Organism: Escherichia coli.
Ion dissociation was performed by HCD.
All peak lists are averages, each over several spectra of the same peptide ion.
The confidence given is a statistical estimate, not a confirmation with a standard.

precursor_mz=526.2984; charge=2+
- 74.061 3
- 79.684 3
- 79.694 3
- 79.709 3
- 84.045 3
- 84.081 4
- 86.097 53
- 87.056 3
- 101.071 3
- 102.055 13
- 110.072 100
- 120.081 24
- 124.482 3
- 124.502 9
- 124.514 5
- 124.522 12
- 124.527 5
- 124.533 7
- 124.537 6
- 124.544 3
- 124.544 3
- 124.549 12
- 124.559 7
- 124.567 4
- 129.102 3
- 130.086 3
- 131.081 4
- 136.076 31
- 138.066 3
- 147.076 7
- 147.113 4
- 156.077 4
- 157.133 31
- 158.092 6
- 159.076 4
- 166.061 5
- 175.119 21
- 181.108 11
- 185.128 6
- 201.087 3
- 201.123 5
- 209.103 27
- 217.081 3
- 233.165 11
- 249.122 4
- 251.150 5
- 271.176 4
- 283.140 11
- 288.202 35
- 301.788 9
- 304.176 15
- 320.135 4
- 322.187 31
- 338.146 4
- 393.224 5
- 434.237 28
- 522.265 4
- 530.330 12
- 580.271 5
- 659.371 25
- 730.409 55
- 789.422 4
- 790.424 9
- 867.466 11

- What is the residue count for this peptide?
  It contains 9 residues.

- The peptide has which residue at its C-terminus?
  R, arginine.

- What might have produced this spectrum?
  {"AIHAEIELR": 0.99}

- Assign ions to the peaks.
  84.05 [Imm-E-H2O], 86.10 [Imm-L/I], 102.06 [Imm-E], 110.07 [Imm-H], 157.13 [a2+], 158.09 [y1-NH3+], 175.12 [y1+], 181.11 [int. HA-CO], 185.13 [b2+], 201.09 [int. AE], 209.10 [int. HA], 251.15 [int. IH], 271.18 [y2-NH3+], 288.20 [y2+], 304.18 [b3-H2O+], 320.14 [int. HAE-H2O], 322.19 [b3+], 338.15 [int. HAE], 393.22 [b4+], 434.24 [y7++], 522.27 [b5+], 530.33 [y4+], 659.37 [y5+], 730.41 [y6+], 867.47 [y7+]

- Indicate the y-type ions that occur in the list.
  y1, y2, y4, y5, y6 and y7.